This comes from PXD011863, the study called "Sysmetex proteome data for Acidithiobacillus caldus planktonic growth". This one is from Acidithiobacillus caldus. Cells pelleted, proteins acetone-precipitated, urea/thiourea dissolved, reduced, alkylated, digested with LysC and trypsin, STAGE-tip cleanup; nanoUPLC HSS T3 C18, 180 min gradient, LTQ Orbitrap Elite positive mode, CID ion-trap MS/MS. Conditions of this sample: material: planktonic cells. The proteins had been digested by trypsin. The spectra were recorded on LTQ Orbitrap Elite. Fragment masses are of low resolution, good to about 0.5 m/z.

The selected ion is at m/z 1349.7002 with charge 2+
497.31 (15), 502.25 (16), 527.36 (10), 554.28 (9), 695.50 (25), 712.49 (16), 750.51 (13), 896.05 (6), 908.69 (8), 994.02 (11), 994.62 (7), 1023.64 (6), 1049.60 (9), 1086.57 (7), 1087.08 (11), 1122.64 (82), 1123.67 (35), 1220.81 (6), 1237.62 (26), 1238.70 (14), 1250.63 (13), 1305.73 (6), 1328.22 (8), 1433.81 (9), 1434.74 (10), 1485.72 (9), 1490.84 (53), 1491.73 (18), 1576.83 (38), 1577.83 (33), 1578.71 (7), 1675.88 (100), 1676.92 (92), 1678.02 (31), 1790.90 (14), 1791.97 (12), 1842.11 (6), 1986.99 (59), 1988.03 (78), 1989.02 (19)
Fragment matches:
| m/z | ion |
|---|---|
| 502.25 | y4 |
| 1122.64 | y9 |
| 1237.62 | y10 |
| 1433.81 | y12 |
| 1490.84 | y13 |
| 1675.88 | y15 |
| 1790.90 | y16 |
| 896.05 | y16++ |
| 1986.99 | y18 |
| 994.02 | y18++ |
| 1086.57 | y20++ |
| 1250.63 | y23++ |
| 527.36 | b5 |
| 712.49 | b7 |
| 908.69 | b9 |
| 1023.64 | b10 |
| 1576.83 | b16 |
| 695.50 | b7-NH3 |
| 1123.67 | y9 iso1 |
| 1238.70 | y10 iso1 |
| 1434.74 | y12 iso1 |
| 1491.73 | y13 iso1 |
| 1577.83 | b16 iso1 |
| 1676.92 | y15 iso1 |
| 1791.97 | y16 iso1 |
| 1988.03 | y18 iso1 |
Top candidate: VVNTLGQPVDGKGPVDTQEFDILEK (probable, 90%)
Elemental formula: C119H192N30O41
Calculated monoisotopic mass: 2697.3861 Da
Intensity explained: 84%
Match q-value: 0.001
Protein match: ATP synthase subunit alpha (atpA, A0A1E7YX58)
Position in protein: 108-132
Protein's organism: Acidithiobacillus caldus
Residues whose order the peaks leave open: N3-L5, G6-Q7, P8-V9, G11-K12, P14-V15, T17-D21, I22-K25